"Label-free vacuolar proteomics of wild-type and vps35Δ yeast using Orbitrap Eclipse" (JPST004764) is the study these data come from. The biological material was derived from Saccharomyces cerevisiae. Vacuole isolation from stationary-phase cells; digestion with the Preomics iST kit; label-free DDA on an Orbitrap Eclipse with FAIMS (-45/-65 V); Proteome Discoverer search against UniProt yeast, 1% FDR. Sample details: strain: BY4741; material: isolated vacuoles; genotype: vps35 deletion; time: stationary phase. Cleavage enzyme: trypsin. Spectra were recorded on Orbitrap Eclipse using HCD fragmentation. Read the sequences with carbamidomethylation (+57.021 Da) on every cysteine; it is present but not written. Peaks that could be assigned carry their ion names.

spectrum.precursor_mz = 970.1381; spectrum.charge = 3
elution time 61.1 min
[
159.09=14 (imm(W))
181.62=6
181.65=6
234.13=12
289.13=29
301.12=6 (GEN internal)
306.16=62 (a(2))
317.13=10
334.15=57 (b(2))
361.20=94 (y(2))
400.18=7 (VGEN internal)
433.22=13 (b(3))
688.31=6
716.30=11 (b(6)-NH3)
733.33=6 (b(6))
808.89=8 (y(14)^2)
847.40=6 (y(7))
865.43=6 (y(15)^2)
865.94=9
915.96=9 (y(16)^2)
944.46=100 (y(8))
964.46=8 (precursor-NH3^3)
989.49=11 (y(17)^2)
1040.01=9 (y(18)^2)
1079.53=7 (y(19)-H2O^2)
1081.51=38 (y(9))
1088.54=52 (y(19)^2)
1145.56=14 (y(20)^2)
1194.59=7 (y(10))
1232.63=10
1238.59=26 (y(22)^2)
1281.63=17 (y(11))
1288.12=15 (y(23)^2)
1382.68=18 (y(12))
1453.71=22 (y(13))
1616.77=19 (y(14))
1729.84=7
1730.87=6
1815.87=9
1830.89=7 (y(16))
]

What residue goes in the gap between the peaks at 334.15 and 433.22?
The residue mass of valine (V) is 99.07, which matches the gap of 99.07.

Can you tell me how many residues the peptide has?
It has 25 residues.

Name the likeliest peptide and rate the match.
WFVGENPTFTLYATSLHPSGNIDWR - very high, 99%

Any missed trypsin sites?
No, none.